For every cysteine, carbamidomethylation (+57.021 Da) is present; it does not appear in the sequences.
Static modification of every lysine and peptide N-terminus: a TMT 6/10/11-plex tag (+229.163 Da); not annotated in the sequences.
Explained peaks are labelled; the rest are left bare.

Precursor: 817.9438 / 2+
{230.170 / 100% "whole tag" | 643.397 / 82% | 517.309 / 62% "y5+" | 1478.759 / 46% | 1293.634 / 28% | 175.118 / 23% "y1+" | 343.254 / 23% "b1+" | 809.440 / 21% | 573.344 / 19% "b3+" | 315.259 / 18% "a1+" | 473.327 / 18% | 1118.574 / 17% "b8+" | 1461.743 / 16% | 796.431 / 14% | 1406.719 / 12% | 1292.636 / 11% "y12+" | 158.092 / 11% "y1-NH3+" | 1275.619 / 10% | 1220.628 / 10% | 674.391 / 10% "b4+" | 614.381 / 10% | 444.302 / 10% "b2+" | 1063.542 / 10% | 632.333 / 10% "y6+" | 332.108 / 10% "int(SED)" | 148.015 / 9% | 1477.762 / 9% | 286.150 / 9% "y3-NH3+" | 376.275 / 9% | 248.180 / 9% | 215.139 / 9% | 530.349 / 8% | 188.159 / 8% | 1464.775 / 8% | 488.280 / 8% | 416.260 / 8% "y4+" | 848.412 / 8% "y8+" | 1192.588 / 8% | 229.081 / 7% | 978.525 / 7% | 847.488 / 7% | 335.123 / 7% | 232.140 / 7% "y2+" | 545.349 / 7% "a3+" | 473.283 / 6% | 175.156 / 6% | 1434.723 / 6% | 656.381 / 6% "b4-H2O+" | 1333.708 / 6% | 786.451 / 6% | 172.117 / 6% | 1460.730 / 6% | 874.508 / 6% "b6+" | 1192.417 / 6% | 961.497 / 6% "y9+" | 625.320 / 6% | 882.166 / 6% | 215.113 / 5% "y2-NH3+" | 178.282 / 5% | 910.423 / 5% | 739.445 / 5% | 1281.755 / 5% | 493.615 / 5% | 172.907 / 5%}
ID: LTETLSEDTLAGR - almost certain
Molecular formula: C66[13C]4H120N17[15N]O26 | Calculated mass: 1633.8726 Da | Intensity explained: 44% | Backbone bonds with an ion: 11 of 12 | From protein: Probable helicase with zinc finger domain (Helz, Q6DFV5) | Species: Mus musculus | Observed mass: 1633.873 Da

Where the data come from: Sample: Mus musculus. Recorded for this sample: strain: C57BL/6J; genotype: wild type. Protein cleavage by trypsin. The spectra were recorded on Orbitrap Fusion Lumos.